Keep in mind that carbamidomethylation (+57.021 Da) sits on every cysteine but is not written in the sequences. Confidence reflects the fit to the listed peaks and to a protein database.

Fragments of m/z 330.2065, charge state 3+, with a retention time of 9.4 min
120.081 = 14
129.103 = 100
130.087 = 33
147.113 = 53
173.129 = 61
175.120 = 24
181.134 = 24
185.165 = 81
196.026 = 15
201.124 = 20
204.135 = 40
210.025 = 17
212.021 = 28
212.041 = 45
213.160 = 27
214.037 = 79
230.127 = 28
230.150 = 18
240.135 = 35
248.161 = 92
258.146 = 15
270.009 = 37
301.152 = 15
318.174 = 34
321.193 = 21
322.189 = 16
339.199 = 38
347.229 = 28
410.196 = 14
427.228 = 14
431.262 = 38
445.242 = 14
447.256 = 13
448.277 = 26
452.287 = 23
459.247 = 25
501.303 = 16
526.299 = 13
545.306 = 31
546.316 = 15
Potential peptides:
#1 EKVLATVTK, 99%
Mods: none | Formula: C44H81N11O14 | Theoretical neutral mass: 987.5964 Da | Error: +1.2 ppm | Matched intensity: 37% | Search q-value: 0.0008 | Stretches of unproven order: E1-K2, V3-A5
Annotated peaks:
120.081 = 14 [none]
129.103 = 100 [y1-H2O]
130.087 = 33 [y1-NH3]
147.113 = 53 [y1]
173.129 = 61 [none]
175.120 = 24 [none]
181.134 = 24 [none]
185.165 = 81 [none]
196.026 = 15 [none]
201.124 = 20 [none]
204.135 = 40 [none]
210.025 = 17 [none]
212.021 = 28 [none]
212.041 = 45 [none]
213.160 = 27 [none]
214.037 = 79 [none]
230.127 = 28 [none]
230.150 = 18 [a2]
240.135 = 35 [b2-H2O]
248.161 = 92 [y2]
258.146 = 15 [b2]
270.009 = 37 [none]
301.152 = 15 [none]
318.174 = 34 [none]
321.193 = 21 [none]
322.189 = 16 [none]
339.199 = 38 [b3-H2O]
347.229 = 28 [y3]
410.196 = 14 [none]
427.228 = 14 [none]
431.262 = 38 [none]
445.242 = 14 [none]
447.256 = 13 [none]
448.277 = 26 [y4]
452.287 = 23 [b4-H2O]
459.247 = 25 [none]
501.303 = 16 [y5-H2O]
526.299 = 13 [none]
545.306 = 31 [none]
546.316 = 15 [none]

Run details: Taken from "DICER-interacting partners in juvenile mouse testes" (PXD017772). Sample species: Mus musculus. Sample conditions: material: testis lysate; time: 17-18 days postpartum; treatment: anti-DICER immunoprecipitation; extract: immunoprecipitate, on-bead trypsin digest. The protein sample was treated with trypsin for digestion. Fragment spectra were generated by HCD and measured on Q Exactive HF-X.